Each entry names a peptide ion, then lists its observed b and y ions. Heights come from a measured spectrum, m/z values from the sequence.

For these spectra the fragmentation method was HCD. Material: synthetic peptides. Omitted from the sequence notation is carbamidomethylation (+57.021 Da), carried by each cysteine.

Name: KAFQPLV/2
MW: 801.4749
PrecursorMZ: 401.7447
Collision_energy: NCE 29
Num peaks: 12
118.09 180 y1
200.14 11 b2
231.17 52 y2
238.14 137 b4^2
286.66 66 b5^2
328.22 108 y3
343.21 2 b6^2
347.21 28 b3
456.28 3 y4
475.27 999 b4
572.32 210 b5
685.40 140 b6

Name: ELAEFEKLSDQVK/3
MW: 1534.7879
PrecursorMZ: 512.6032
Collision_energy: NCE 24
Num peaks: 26
147.11 31 y1
187.62 1 y3^2
243.13 42 b2
245.14 3 y4^2
246.18 13 y2
288.65 25 y5^2
314.17 6 b3
345.20 14 y6^2
374.24 44 y3
409.24 97 y7^2
443.21 1 b4
473.76 127 y8^2
489.27 66 y4
547.30 999 y9^2
576.30 221 y5
581.78 1 b10^2
590.28 1 b5
611.82 511 y10^2
647.34 926 y11^2
689.38 72 y6
703.88 38 y12^2
817.48 22 y7
847.42 1 b7
946.52 8 y8
1093.59 4 y9
1290.62 1 b11

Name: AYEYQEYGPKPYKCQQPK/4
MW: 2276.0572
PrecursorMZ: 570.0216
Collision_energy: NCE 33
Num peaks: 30
147.11 110 y1
235.11 532 b2
244.17 533 y2
330.66 34 y5^2
364.15 129 b3
372.22 40 y3
394.71 30 y6^2
476.24 18 y7^2
498.59 79 y12^3
500.28 59 y4
524.77 292 y8^2
541.60 16 y13^3
584.29 62 y14^3
588.81 71 y9^2
637.34 210 y10^2
638.65 142 y15^3
660.31 261 y5
665.85 908 y11^2
681.66 34 y16^3
747.38 973 y12^2
788.41 119 y6
811.90 999 y13^2
875.93 400 y14^2
951.47 54 y7
957.46 185 y15^2
1021.99 33 y16^2
1048.52 473 y8
1176.62 17 y9
1273.67 18 y10
1330.69 21 y11

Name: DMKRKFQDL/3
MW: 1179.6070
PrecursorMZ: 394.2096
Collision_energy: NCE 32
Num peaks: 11
132.10 999 y1
247.07 76 b2
247.13 204 y2
403.72 304 b6^2
467.75 779 b7^2
525.26 458 b8^2
531.27 118 b4
533.30 146 y8^2
659.37 191 b5
806.43 91 b6
806.45 91 y6

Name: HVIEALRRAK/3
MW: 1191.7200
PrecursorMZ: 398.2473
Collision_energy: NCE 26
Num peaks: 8
147.11 111 y1
237.13 228 b2
350.22 18 b3
357.74 218 y6^2
422.26 33 y7^2
478.80 920 y8^2
488.30 15 b8^2
528.34 999 y9^2

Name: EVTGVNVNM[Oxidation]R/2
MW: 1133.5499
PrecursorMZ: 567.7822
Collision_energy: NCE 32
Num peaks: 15
175.12 75 y1
229.12 216 b2
322.15 40 y2
325.16 41 y5^2
330.17 31 b3
374.69 32 y6^2
387.19 84 b4
436.20 330 y3
453.73 46 y8^2
486.26 28 b5
535.27 269 y4
649.31 999 y5
748.38 165 y6
805.40 416 y7
906.45 596 y8

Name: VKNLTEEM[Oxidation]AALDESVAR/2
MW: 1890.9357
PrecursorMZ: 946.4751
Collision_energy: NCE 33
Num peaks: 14
175.12 334 y1
228.17 344 b2
342.21 669 b3
455.30 200 b4
561.30 696 y5
676.33 245 y6
789.41 376 y7
860.45 831 y8
896.94 299 y16^2
931.48 999 y9
1078.52 246 y10
1207.56 357 y11
1336.60 209 y12
1437.65 226 y13

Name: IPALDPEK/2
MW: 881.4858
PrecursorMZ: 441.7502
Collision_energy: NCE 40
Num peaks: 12
147.11 224 y1
211.14 37 b2
276.16 128 y2
282.18 102 b3
301.16 2 y5^2
373.21 999 y3
385.21 67 y7^2
488.24 90 y4
510.29 10 b5
601.32 95 y5
672.36 240 y6
769.41 75 y7

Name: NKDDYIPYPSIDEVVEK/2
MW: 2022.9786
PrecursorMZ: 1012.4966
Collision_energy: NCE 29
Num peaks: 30
147.11 22 y1
243.15 68 b2
276.16 37 y2
358.17 67 b3
375.22 36 y3
473.20 92 b4
474.29 27 y4
603.33 49 y5
636.26 129 b5
638.33 3 y11^2
718.36 38 y6
749.35 400 b6
775.85 5 b13^2
831.45 14 y7
846.40 17 b7
918.48 14 y8
955.48 6 y16^2
1009.46 65 b8
1015.53 241 y9
1178.59 47 y10
1275.65 999 y11
1388.73 88 y12
1421.66 4 b12
1550.70 11 b13
1551.79 28 y13
1649.77 13 b14
1666.82 18 y14
1748.84 5 b15
1781.85 27 y15
1877.88 3 b16

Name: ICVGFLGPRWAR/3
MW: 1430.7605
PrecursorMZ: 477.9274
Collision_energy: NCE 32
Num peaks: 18
175.12 78 y1
246.16 7 y2
274.12 116 b2
343.20 7 y5^2
371.71 25 y6^2
373.19 6 b3
428.25 28 y7^2
432.24 13 y3
501.79 34 y8^2
530.30 470 y9^2
577.28 4 b5
579.83 962 y10^2
659.85 999 y11^2
685.39 6 y5
742.41 12 y6
855.49 5 y7
1002.56 9 y8
1059.58 7 y9

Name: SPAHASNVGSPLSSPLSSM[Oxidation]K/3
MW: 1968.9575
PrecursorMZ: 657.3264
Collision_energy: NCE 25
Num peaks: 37
147.11 36 y1
185.09 16 b2
256.13 14 b3
294.15 19 y2
333.15 19 b7^2
339.68 114 y6^2
381.18 31 y3
382.69 63 b8^2
383.19 47 y7^2
393.19 16 b4
411.20 67 b9^2
426.71 14 y8^2
454.71 125 b10^2
464.23 24 b5
468.21 54 y4
503.24 129 b11^2
531.78 999 y10^2
559.78 126 b12^2
575.29 102 y11^2
581.30 30 y5
603.30 73 b13^2
603.81 38 y12^2
646.82 21 b14^2
665.30 64 b7
678.35 313 y6
751.88 10 b16^2
764.37 117 b8
765.38 236 y7
795.40 11 b17^2
821.39 126 b9
852.41 384 y8
908.42 425 b10
965.50 79 y9
1062.55 186 y10
1118.56 21 b12
1149.58 21 y11
1206.60 23 y12

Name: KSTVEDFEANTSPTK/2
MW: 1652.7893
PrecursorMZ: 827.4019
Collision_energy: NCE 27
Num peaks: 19
147.11 125 y1
216.13 116 b2
345.21 999 y3
416.25 284 b4
432.25 308 y4
545.29 151 b5
647.34 146 y6
660.32 419 b6
718.37 384 y7
847.42 288 y8
994.48 597 y9
1109.51 808 y10
1222.56 108 b11
1238.55 696 y11
1309.59 457 b12
1337.62 141 y12
1438.67 325 y13
1507.69 113 b14
1525.70 489 y14

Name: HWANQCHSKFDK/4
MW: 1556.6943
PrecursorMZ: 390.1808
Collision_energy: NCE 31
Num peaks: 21
147.11 523 y1
162.58 57 b2^2
205.11 47 y3^2
254.47 21 y6^3
255.12 36 b4^2
262.14 490 y2
307.81 36 y7^3
312.67 99 y5^2
319.15 24 b5^2
324.15 999 b2
381.20 263 y6^2
395.18 385 b3
409.21 504 y3
461.22 248 y7^2
509.23 195 b4
511.21 30 b8^2
537.30 111 y4
582.27 65 y9^2
624.34 226 y5
637.28 56 b5
761.39 74 y6